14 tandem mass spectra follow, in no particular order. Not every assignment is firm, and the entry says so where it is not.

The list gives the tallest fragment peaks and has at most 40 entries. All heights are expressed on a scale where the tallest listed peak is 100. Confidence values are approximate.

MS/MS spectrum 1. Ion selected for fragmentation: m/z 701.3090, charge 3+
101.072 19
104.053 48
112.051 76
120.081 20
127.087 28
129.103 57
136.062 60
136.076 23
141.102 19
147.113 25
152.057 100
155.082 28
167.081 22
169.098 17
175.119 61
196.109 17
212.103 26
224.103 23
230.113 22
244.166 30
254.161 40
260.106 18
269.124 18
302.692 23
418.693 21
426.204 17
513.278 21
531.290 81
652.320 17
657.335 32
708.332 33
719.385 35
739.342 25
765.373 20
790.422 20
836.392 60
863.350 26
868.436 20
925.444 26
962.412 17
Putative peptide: RPIS(+79.97)MESVVGPNGS(+79.97)PASTR (confidence 50%); or RPISMES(+79.97)VVGPNGS(+79.97)PASTR (confidence 35%); or none of these (confidence 15%)
These differ only in where the modification sits.
Species: Neurospora crassa
Interpreted peaks (first sequence):
101.072 19 ?
104.053 48 imm M
112.051 76 ?
120.081 20 ?
127.087 28 ?
129.103 57 ?
136.062 60 ?
136.076 23 ?
141.102 19 ?
147.113 25 ?
152.057 100 ?
155.082 28 ?
167.081 22 ?
169.098 17 ?
175.119 61 y1
196.109 17 ?
212.103 26 ?
224.103 23 ?
230.113 22 ?
244.166 30 ?
254.161 40 b2
260.106 18 ?
269.124 18 int. GPN
302.692 23 ?
418.693 21 ?
426.204 17 ?
513.278 21 y5-H2O
531.290 81 y5
652.320 17 ?
657.335 32 y7-H3PO4
708.332 33 ?
719.385 35 ?
739.342 25 ?
765.373 20 ?
790.422 20 ?
836.392 60 ?
863.350 26 b7-H2O
868.436 20 y9-H3PO4
925.444 26 y10-H3PO4
962.412 17 b8-H2O

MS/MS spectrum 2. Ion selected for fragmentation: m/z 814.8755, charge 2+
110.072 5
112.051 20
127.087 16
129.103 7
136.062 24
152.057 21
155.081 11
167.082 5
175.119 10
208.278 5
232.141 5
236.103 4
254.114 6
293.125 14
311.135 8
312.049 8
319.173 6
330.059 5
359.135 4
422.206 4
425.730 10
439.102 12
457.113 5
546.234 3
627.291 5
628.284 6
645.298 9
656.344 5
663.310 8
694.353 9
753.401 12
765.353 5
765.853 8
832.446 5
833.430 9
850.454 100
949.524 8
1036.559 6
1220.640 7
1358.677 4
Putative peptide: GPSS(+79.97)PSSVPPGGPNVGR (confidence 80%); or GPS(+79.97)SPSSVPPGGPNVGR (confidence 15%)
These differ only in where the modification sits.
Species: Neurospora crassa
Interpreted peaks (first sequence):
110.072 5 ?
112.051 20 ?
127.087 16 a2
129.103 7 ?
136.062 24 ?
152.057 21 ?
155.081 11 b2
167.082 5 ?
175.119 10 y1
208.278 5 ?
232.141 5 y2
236.103 4 ?
254.114 6 ?
293.125 14 ?
311.135 8 b4-H3PO4
312.049 8 ?
319.173 6 ?
330.059 5 ?
359.135 4 ?
422.206 4 ?
425.730 10 y9²⁺
439.102 12 ?
457.113 5 ?
546.234 3 ?
627.291 5 ?
628.284 6 ?
645.298 9 ?
656.344 5 y7
663.310 8 ?
694.353 9 ?
753.401 12 y8
765.353 5 ?
765.853 8 ?
832.446 5 ?
833.430 9 y9-NH3
850.454 100 y9
949.524 8 y10
1036.559 6 y11
1220.640 7 y13
1358.677 4 ?

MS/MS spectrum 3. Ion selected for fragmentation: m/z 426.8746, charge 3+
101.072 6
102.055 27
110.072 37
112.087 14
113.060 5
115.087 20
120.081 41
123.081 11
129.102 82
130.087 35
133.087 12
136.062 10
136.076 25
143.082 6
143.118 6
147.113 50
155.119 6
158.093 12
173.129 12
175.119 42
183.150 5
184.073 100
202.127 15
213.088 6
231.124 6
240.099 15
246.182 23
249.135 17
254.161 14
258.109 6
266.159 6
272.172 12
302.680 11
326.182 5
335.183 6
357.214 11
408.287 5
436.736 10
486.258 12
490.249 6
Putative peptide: KHS(+79.97)LTEQEVK (confidence 50%); or KHSLT(+79.97)EQEVK (confidence 35%)
These differ only in where the modification sits.
Species: Neurospora crassa
Interpreted peaks (first sequence):
101.072 6 imm Q
102.055 27 imm E
110.072 37 imm H
112.087 14 ?
113.060 5 ?
115.087 20 ?
120.081 41 ?
123.081 11 ?
129.102 82 y1-H2O
130.087 35 y1-NH3
133.087 12 ?
136.062 10 ?
136.076 25 ?
143.082 6 ?
143.118 6 ?
147.113 50 y1
155.119 6 ?
158.093 12 ?
173.129 12 ?
175.119 42 ?
183.150 5 ?
184.073 100 ?
202.127 15 ?
213.088 6 ?
231.124 6 ?
240.099 15 ?
246.182 23 y2
249.135 17 b2-NH3
254.161 14 ?
258.109 6 ?
266.159 6 b2
272.172 12 ?
302.680 11 ?
326.182 5 ?
335.183 6 b3-H3PO4
357.214 11 y3-H2O
408.287 5 ?
436.736 10 ?
486.258 12 y4-NH3
490.249 6 ?

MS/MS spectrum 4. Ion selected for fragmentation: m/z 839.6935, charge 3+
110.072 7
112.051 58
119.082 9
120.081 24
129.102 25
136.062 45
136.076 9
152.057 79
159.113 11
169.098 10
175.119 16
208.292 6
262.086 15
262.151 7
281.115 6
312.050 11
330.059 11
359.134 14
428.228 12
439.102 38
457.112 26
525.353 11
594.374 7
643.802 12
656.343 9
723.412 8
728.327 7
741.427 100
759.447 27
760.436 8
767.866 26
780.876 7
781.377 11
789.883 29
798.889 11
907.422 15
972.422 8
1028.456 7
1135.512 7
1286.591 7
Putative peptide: VGSS(+79.97)EEGS(+79.97)PLKPSGAATDDRDGPK (confidence 25%); or VGS(+79.97)SEEGS(+79.97)PLKPSGAATDDRDGPK (confidence 25%); or VGS(+79.97)S(+79.97)EEGSPLKPSGAATDDRDGPK (confidence 10%); or none of these (confidence 40%)
These differ only in where the modification sits.
Interpreted peaks (first sequence):
110.072 7 ?
112.051 58 ?
119.082 9 ?
120.081 24 ?
129.102 25 a2
136.062 45 ?
136.076 9 ?
152.057 79 ?
159.113 11 ?
169.098 10 ?
175.119 16 ?
208.292 6 ?
262.086 15 ?
262.151 7 ?
281.115 6 ?
312.050 11 ?
330.059 11 ?
359.134 14 ?
428.228 12 ?
439.102 38 ?
457.112 26 ?
525.353 11 ?
594.374 7 ?
643.802 12 y13²⁺
656.343 9 ?
723.412 8 ?
728.327 7 ?
741.427 100 ?
759.447 27 ?
760.436 8 ?
767.866 26 ?
780.876 7 ?
781.377 11 ?
789.883 29 ?
798.889 11 ?
907.422 15 ?
972.422 8 ?
1028.456 7 y10-NH3
1135.512 7 ?
1286.591 7 y13

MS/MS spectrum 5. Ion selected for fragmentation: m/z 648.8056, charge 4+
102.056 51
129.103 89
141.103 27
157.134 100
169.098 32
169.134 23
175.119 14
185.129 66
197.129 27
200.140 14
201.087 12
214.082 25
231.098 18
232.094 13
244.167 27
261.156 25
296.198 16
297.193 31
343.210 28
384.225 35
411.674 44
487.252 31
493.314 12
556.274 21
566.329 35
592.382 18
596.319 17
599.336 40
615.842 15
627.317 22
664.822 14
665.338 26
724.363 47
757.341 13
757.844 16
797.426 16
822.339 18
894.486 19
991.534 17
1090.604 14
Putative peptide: KTAT(+79.97)PAEEAEPAKPVVAPAS(+79.97)PENK (confidence 80%); or KT(+79.97)ATPAEEAEPAKPVVAPAS(+79.97)PENK (confidence 10%)
These differ only in where the modification sits.
Species: Neurospora crassa
Interpreted peaks (first sequence):
102.056 51 imm E
129.103 89 y1-H2O
141.103 27 ?
157.134 100 ?
169.098 32 ?
169.134 23 ?
175.119 14 ?
185.129 66 ?
197.129 27 ?
200.140 14 ?
201.087 12 ?
214.082 25 ?
231.098 18 ?
232.094 13 ?
244.167 27 ?
261.156 25 y2
296.198 16 int. PVV
297.193 31 int. PAK
343.210 28 ?
384.225 35 b4-H3PO4
411.674 44 y7²⁺
487.252 31 y4
493.314 12 int. PAKPV
556.274 21 y5-H3PO4
566.329 35 ?
592.382 18 int. PAKPVV
596.319 17 ?
599.336 40 ?
615.842 15 ?
627.317 22 y6-H3PO4
664.822 14 ?
665.338 26 ?
724.363 47 y7-H3PO4
757.341 13 ?
757.844 16 ?
797.426 16 ?
822.339 18 y7
894.486 19 ?
991.534 17 ?
1090.604 14 y11-H3PO4

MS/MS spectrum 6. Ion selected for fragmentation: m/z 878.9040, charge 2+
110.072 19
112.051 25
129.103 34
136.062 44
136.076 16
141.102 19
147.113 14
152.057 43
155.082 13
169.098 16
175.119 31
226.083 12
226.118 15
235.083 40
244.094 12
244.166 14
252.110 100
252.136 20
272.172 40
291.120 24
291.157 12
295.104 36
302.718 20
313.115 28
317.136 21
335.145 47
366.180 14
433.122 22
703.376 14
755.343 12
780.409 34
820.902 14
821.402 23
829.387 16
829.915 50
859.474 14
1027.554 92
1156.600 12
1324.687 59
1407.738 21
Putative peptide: NHT(+79.97)PAEPAGPITTASGR (confidence 90%)
Mods: phosphorylation on T3
Calculated monoisotopic mass: 1755.7941 Da
Error: -0.4 ppm
Bonds covered: 6 of 16
Species: Neurospora crassa
Interpreted peaks:
110.072 19 imm H
112.051 25 ?
129.103 34 ?
136.062 44 ?
136.076 16 ?
141.102 19 int. PA-CO
147.113 14 ?
152.057 43 ?
155.082 13 int. GP
169.098 16 int. PA
175.119 31 y1
226.083 12 ?
226.118 15 int. PAG
235.083 40 b2-NH3
244.094 12 ?
244.166 14 ?
252.110 100 b2
252.136 20 ?
272.172 40 ?
291.120 24 ?
291.157 12 ?
295.104 36 ?
302.718 20 ?
313.115 28 ?
317.136 21 ?
335.145 47 b3-H3PO4
366.180 14 ?
433.122 22 b3
703.376 14 ?
755.343 12 ?
780.409 34 ?
820.902 14 ?
821.402 23 ?
829.387 16 ?
829.915 50 prec-H3PO4²⁺
859.474 14 y9
1027.554 92 y11
1156.600 12 y12
1324.687 59 y14
1407.738 21 y15-H3PO4

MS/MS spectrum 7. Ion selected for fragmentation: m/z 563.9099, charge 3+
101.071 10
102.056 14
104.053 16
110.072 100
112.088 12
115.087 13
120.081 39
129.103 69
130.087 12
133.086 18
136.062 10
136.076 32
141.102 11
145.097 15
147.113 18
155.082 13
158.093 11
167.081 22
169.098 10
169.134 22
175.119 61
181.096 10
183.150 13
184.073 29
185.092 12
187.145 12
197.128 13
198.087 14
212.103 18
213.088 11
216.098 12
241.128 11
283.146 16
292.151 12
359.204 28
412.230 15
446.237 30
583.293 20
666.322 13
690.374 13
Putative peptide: AGSAHGTMAS(+79.97)GVHSPSR (confidence 60%); or AGS(+79.97)AHGTMASGVHSPSR (confidence 15%); or AGSAHGT(+79.97)MASGVHSPSR (confidence 15%)
These differ only in where the modification sits.
Species: Neurospora crassa
Interpreted peaks (first sequence):
101.071 10 a2
102.056 14 ?
104.053 16 imm M
110.072 100 imm H
112.088 12 imm R-NH3
115.087 13 ?
120.081 39 ?
129.103 69 ?
130.087 12 ?
133.086 18 ?
136.062 10 ?
136.076 32 ?
141.102 11 ?
145.097 15 ?
147.113 18 ?
155.082 13 ?
158.093 11 y1-NH3
167.081 22 ?
169.098 10 ?
169.134 22 ?
175.119 61 y1
181.096 10 ?
183.150 13 ?
184.073 29 ?
185.092 12 ?
187.145 12 ?
197.128 13 ?
198.087 14 b3-H2O
212.103 18 ?
213.088 11 ?
216.098 12 b3
241.128 11 ?
283.146 16 y5-H2O²⁺
292.151 12 y5²⁺
359.204 28 y3
412.230 15 ?
446.237 30 y4
583.293 20 y5
666.322 13 ?
690.374 13 ?

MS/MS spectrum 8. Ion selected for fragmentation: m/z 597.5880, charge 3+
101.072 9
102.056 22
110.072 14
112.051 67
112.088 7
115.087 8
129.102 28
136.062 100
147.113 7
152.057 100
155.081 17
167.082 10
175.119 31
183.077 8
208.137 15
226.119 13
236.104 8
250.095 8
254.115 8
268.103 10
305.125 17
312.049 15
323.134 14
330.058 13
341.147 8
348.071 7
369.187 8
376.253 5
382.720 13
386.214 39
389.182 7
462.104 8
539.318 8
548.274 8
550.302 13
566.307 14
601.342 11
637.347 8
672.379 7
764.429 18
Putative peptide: QAEDTS(+79.97)DAEPQYTKK (confidence 50%); or QAEDT(+79.97)SDAEPQYTKK (confidence 35%)
These differ only in where the modification sits.
Species: Neurospora crassa
Interpreted peaks (first sequence):
101.072 9 a1
102.056 22 imm E
110.072 14 ?
112.051 67 ?
112.088 7 ?
115.087 8 ?
129.102 28 y1-H2O
136.062 100 ?
147.113 7 y1
152.057 100 ?
155.081 17 ?
167.082 10 ?
175.119 31 ?
183.077 8 b2-NH3
208.137 15 ?
226.119 13 ?
236.104 8 ?
250.095 8 ?
254.115 8 ?
268.103 10 ?
305.125 17 ?
312.049 15 ?
323.134 14 ?
330.058 13 ?
341.147 8 ?
348.071 7 ?
369.187 8 ?
376.253 5 y3
382.720 13 y6²⁺
386.214 39 ?
389.182 7 ?
462.104 8 ?
539.318 8 y4
548.274 8 ?
550.302 13 ?
566.307 14 ?
601.342 11 ?
637.347 8 ?
672.379 7 ?
764.429 18 y6

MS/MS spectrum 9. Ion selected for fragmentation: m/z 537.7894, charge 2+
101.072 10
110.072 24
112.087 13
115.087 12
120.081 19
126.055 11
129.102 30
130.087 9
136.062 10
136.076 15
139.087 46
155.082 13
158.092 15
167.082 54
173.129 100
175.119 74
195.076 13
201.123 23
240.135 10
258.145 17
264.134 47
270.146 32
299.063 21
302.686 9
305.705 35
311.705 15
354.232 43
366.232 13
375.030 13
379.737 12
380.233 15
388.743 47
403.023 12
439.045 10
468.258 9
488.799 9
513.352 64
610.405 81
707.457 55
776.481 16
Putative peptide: SIS(+79.97)PPPLKR (confidence 99%)
Mods: phosphorylation on S3
Calculated monoisotopic mass: 1073.5634 Da
Error: +0.7 ppm
Bonds covered: 5 of 8
Species: Neurospora crassa
Interpreted peaks:
101.072 10 ?
110.072 24 ?
112.087 13 imm R-NH3
115.087 12 ?
120.081 19 ?
126.055 11 ?
129.102 30 ?
130.087 9 ?
136.062 10 ?
136.076 15 ?
139.087 46 ?
155.082 13 ?
158.092 15 y1-NH3
167.082 54 ?
173.129 100 a2
175.119 74 y1
195.076 13 ?
201.123 23 b2
240.135 10 ?
258.145 17 ?
264.134 47 ?
270.146 32 b3-H3PO4
299.063 21 ?
302.686 9 ?
305.705 35 y5²⁺
311.705 15 ?
354.232 43 y6²⁺
366.232 13 ?
375.030 13 ?
379.737 12 ?
380.233 15 ?
388.743 47 y7-H3PO4²⁺
403.023 12 ?
439.045 10 ?
468.258 9 ?
488.799 9 prec-H3PO4²⁺
513.352 64 y4
610.405 81 y5
707.457 55 y6
776.481 16 y7-H3PO4

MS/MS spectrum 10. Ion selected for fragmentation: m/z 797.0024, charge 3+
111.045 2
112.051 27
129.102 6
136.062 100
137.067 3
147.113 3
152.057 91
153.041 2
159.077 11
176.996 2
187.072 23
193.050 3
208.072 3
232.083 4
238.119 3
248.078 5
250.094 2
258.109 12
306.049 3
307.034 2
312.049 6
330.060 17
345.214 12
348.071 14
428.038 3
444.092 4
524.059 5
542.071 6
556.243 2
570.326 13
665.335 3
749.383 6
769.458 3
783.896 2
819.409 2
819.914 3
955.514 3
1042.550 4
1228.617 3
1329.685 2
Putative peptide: DAAAS(+79.97)GTAS(+79.97)PATGESGEAKPQPTK (confidence 80%); or DAAASGT(+79.97)AS(+79.97)PATGESGEAKPQPTK (confidence 20%)
These differ only in where the modification sits.
Species: Neurospora crassa
Interpreted peaks (first sequence):
111.045 2 ?
112.051 27 ?
129.102 6 y1-H2O
136.062 100 ?
137.067 3 ?
147.113 3 y1
152.057 91 ?
153.041 2 ?
159.077 11 a2
176.996 2 ?
187.072 23 b2
193.050 3 ?
208.072 3 ?
232.083 4 ?
238.119 3 ?
248.078 5 ?
250.094 2 ?
258.109 12 b3
306.049 3 ?
307.034 2 ?
312.049 6 ?
330.060 17 ?
345.214 12 y3
348.071 14 ?
428.038 3 ?
444.092 4 ?
524.059 5 ?
542.071 6 ?
556.243 2 b7-H3PO4
570.326 13 y5
665.335 3 y13²⁺
749.383 6 y15²⁺
769.458 3 y7
783.896 2 y16-H3PO4²⁺
819.409 2 y17-H3PO4²⁺
819.914 3 y17-H3PO4²⁺+i
955.514 3 y9
1042.550 4 y10
1228.617 3 y12
1329.685 2 ?

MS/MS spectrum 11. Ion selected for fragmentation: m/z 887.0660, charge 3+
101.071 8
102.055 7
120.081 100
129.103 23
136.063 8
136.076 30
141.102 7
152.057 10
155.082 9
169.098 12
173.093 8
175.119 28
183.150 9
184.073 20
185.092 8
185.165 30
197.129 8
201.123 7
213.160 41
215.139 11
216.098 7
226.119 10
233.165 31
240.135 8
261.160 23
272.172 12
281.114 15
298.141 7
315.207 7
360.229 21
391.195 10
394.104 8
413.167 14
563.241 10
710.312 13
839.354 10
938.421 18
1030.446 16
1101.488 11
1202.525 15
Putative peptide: FLAPAEDVPDT(+79.97)PSSTIVEFGDTDR (confidence 35%); or FLAPAEDVPDTPSS(+79.97)TIVEFGDTDR (confidence 20%); or FLAPAEDVPDTPSST(+79.97)IVEFGDTDR (confidence 15%); or FLAPAEDVPDTPS(+79.97)STIVEFGDTDR (confidence 15%)
These differ only in where the modification sits.
Species: Neurospora crassa
Interpreted peaks (first sequence):
101.071 8 ?
102.055 7 imm E
120.081 100 imm F
129.103 23 ?
136.063 8 ?
136.076 30 ?
141.102 7 ?
152.057 10 ?
155.082 9 ?
169.098 12 ?
173.093 8 ?
175.119 28 y1
183.150 9 ?
184.073 20 ?
185.092 8 ?
185.165 30 ?
197.129 8 ?
201.123 7 ?
213.160 41 ?
215.139 11 ?
216.098 7 ?
226.119 10 ?
233.165 31 a2
240.135 8 int. APA
261.160 23 b2
272.172 12 ?
281.114 15 ?
298.141 7 int. PAE
315.207 7 ?
360.229 21 ?
391.195 10 y3
394.104 8 int. PDT(+79.97)
413.167 14 int. PAED
563.241 10 y5
710.312 13 y6
839.354 10 y7
938.421 18 y8
1030.446 16 ?
1101.488 11 ?
1202.525 15 ?

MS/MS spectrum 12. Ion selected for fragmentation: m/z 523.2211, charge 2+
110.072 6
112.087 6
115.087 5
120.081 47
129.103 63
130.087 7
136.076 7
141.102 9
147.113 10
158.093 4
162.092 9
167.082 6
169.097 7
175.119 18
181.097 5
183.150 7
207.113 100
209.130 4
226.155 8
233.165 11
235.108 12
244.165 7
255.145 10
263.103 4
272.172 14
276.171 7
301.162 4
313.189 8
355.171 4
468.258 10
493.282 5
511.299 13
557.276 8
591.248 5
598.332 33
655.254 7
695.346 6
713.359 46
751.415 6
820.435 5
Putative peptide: SFDSGS(+79.97)LPR (confidence 85%); or SFDS(+79.97)GSLPR (confidence 15%)
These differ only in where the modification sits.
Mods: phosphorylation on S6
Calculated monoisotopic mass: 1044.4277 Da
Error: -0.1 ppm
Bonds covered: 3 of 8
Species: Neurospora crassa
Interpreted peaks (first sequence):
110.072 6 ?
112.087 6 imm R-NH3
115.087 5 ?
120.081 47 imm F
129.103 63 ?
130.087 7 ?
136.076 7 ?
141.102 9 ?
147.113 10 ?
158.093 4 y1-NH3
162.092 9 ?
167.082 6 ?
169.097 7 ?
175.119 18 y1
181.097 5 ?
183.150 7 ?
207.113 100 a2
209.130 4 ?
226.155 8 ?
233.165 11 ?
235.108 12 b2
244.165 7 ?
255.145 10 y2-NH3
263.103 4 int. FD
272.172 14 y2
276.171 7 ?
301.162 4 ?
313.189 8 ?
355.171 4 ?
468.258 10 ?
493.282 5 ?
511.299 13 y5-H3PO4
557.276 8 ?
591.248 5 ?
598.332 33 y6-H3PO4
655.254 7 ?
695.346 6 ?
713.359 46 y7-H3PO4
751.415 6 ?
820.435 5 ?

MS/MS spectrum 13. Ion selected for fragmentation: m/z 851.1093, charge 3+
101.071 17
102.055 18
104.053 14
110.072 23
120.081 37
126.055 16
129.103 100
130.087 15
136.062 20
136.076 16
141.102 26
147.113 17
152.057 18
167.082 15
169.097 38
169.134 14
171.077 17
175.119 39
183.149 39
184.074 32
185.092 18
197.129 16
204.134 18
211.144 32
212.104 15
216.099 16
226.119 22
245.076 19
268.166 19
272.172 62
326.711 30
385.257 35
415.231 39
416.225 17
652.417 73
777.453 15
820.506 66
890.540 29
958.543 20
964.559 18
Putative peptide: IPPPLSTIAPSTSNTSS(+79.97)PAPAVIPR (confidence 55%); or IPPPLSTIAPSTSNTS(+79.97)SPAPAVIPR (confidence 15%); or IPPPLSTIAPSTSNT(+79.97)SSPAPAVIPR (confidence 10%); or none of these (confidence 20%)
These differ only in where the modification sits.
Interpreted peaks (first sequence):
101.071 17 ?
102.055 18 ?
104.053 14 ?
110.072 23 ?
120.081 37 ?
126.055 16 ?
129.103 100 ?
130.087 15 ?
136.062 20 ?
136.076 16 ?
141.102 26 ?
147.113 17 ?
152.057 18 ?
167.082 15 ?
169.097 38 ?
169.134 14 ?
171.077 17 ?
175.119 39 y1
183.149 39 a2
184.074 32 ?
185.092 18 ?
197.129 16 ?
204.134 18 ?
211.144 32 b2
212.104 15 ?
216.099 16 ?
226.119 22 ?
245.076 19 ?
268.166 19 int. PAV
272.172 62 y2
326.711 30 y6²⁺
385.257 35 y3
415.231 39 ?
416.225 17 ?
652.417 73 y6
777.453 15 ?
820.506 66 y8
890.540 29 b9
958.543 20 ?
964.559 18 ?

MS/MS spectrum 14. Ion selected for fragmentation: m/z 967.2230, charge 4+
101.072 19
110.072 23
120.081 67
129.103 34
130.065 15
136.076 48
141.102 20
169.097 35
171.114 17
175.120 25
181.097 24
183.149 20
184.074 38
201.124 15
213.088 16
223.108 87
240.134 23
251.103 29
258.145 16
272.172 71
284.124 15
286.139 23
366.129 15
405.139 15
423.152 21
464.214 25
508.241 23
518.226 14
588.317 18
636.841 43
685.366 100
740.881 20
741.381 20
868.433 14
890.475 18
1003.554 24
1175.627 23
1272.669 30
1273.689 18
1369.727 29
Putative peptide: SYDGLQPISGVLDHALPAT(+79.97)PDAPTPPPHALLNEEPR (confidence 35%); or SYDGLQPISGVLDHALPATPDAPT(+79.97)PPPHALLNEEPR (confidence 10%); or SYDGLQPIS(+79.97)GVLDHALPATPDAPTPPPHALLNEEPR (confidence 10%); or none of these (confidence 45%)
These differ only in where the modification sits.
Interpreted peaks (first sequence):
101.072 19 imm Q
110.072 23 imm H
120.081 67 ?
129.103 34 ?
130.065 15 ?
136.076 48 imm Y
141.102 20 int. PA-CO
169.097 35 int. PA
171.114 17 int. GL
175.120 25 y1
181.097 24 ?
183.149 20 ?
184.074 38 ?
201.124 15 int. IS
213.088 16 int. PD
223.108 87 a2
240.134 23 int. ISG-H2O
251.103 29 b2
258.145 16 int. ISG
272.172 71 y2
284.124 15 int. PDA
286.139 23 int. DGL
366.129 15 b3
405.139 15 b4-H2O
423.152 21 b4
464.214 25 ?
508.241 23 ?
518.226 14 b5-H2O
588.317 18 y10²⁺
636.841 43 y11²⁺
685.366 100 y12²⁺
740.881 20 ?
741.381 20 ?
868.433 14 y16-H2O²⁺
890.475 18 ?
1003.554 24 ?
1175.627 23 y10
1272.669 30 y11
1273.689 18 ?
1369.727 29 y12

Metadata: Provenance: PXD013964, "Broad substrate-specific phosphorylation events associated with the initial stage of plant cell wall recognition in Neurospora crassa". The analysed material came from Neurospora crassa. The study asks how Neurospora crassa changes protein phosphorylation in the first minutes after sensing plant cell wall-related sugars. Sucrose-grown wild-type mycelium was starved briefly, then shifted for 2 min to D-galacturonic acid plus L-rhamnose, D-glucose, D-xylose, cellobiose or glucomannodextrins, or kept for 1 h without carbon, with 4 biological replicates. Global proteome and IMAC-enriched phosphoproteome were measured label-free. Digestion of the proteins employed trypsin. Acquisition instrument: Q Exactive.